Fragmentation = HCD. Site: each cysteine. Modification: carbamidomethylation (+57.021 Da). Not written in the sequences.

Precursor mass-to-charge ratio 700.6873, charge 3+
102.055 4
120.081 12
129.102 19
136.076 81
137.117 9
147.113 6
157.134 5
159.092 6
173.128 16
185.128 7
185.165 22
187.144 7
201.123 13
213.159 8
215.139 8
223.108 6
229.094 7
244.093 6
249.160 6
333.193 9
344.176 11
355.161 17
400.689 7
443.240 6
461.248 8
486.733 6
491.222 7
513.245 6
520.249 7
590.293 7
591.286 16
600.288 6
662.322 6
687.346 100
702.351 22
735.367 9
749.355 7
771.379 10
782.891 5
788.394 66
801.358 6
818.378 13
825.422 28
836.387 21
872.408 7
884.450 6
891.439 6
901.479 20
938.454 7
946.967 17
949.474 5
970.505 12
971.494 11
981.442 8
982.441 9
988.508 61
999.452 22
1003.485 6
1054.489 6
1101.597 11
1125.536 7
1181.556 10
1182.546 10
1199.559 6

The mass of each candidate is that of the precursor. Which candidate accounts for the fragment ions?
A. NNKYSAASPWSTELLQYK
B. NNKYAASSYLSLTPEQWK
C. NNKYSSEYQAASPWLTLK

Candidate B, NNKYAASSYLSLTPEQWK.

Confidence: near certain, 99%
Identified fragments: {"102.055": "immonium E", "129.102": "y1-18", "136.076": "immonium Y", "147.113": "y1", "159.092": "immonium W", "173.128": "LS-28 internal", "187.144": "LT-28 internal", "201.123": "LS internal", "215.139": "LT internal", "229.094": "b2", "333.193": "y2", "344.176": "y5^2", "355.161": "PEQ internal", "443.240": "y3-18", "461.248": "y3", "491.222": "b9-18^2", "520.249": "b4", "590.293": "y4", "591.286": "b5", "600.288": "b11^2", "662.322": "b6", "687.346": "y5", "749.355": "b7", "788.394": "y6", "818.378": "b8-18", "836.387": "b8", "884.450": "y7-17", "901.479": "y7", "970.505": "y8-18", "971.494": "y8-17", "981.442": "b9-18", "982.441": "b9-18+i", "988.508": "y8", "999.452": "b9", "1101.597": "y9", "1181.556": "b11-18", "1182.546": "b11-17", "1199.559": "b11"}